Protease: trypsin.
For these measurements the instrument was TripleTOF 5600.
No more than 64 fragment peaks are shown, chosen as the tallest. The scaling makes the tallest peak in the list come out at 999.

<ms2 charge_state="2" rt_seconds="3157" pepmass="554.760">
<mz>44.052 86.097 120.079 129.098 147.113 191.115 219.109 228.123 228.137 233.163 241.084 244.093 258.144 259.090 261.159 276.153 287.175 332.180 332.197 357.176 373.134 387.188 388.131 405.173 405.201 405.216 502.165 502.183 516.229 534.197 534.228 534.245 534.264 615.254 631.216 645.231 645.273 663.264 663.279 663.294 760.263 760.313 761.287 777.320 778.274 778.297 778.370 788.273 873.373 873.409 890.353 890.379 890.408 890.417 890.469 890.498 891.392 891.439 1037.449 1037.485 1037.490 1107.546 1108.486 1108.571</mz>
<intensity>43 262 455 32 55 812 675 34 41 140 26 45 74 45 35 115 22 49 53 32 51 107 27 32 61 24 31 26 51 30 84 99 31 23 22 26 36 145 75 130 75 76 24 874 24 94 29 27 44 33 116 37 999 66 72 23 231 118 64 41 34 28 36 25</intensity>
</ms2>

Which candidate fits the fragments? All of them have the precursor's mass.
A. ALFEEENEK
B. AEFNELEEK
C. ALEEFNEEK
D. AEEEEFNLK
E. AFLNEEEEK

E = AFLNEEEEK.

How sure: 0.99
Ion assignments: [(86.097, "imm L/I"), (120.079, "imm F"), (147.113, "y1+"), (191.115, "a2+"), (219.109, "b2+"), (228.137, "LN internal"), (233.163, "FL-CO internal"), (241.084, "EE-H2O internal"), (244.093, "NE internal"), (258.144, "y2-H2O+"), (259.090, "EE internal"), (261.159, "FL internal"), (276.153, "y2+"), (332.197, "b3+"), (357.176, "LNE internal"), (373.134, "NEE internal"), (387.188, "y3-H2O+"), (388.131, "EEE internal"), (405.201, "y3+"), (502.183, "NEEE internal"), (516.229, "y4-H2O+"), (534.245, "y4+"), (645.273, "y5-H2O+"), (663.279, "y5+"), (760.313, "y6-NH3+"), (777.320, "y6+"), (873.373, "y7-NH3+"), (890.408, "y7+"), (1037.485, "y8+")]